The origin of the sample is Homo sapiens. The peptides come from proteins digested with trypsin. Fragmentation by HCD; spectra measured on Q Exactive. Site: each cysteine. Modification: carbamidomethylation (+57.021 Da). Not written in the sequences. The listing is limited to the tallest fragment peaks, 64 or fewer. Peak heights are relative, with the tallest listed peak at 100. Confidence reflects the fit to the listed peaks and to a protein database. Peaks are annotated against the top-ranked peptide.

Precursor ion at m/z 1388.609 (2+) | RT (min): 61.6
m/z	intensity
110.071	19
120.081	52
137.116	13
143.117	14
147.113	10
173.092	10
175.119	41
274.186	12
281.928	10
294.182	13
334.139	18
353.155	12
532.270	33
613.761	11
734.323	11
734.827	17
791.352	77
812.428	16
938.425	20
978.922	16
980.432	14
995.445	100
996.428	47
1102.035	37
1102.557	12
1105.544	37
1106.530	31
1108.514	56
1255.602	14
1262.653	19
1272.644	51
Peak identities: 175.12 y(1) | 274.19 y(2) | 532.27 y(4) | 734.32 y(6) | 791.35 y(7) | 938.43 y(8) | 995.45 y(9) | 1108.51 y(10) | 1255.60 y(11) | 143.12 a(2) | 334.14 internal FGE | 120.08 imm F
Potential peptides:
1. AVFGESGGGGGSGEDEQFLGFGSDEEVR (confidence 90%)
Molecular formula: C117H170N32O47
Explained intensity: 53%
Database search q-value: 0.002
Protein match: Histone-lysine N-methyltransferase 2A (KMT2A, Q03164)
Location: 131-158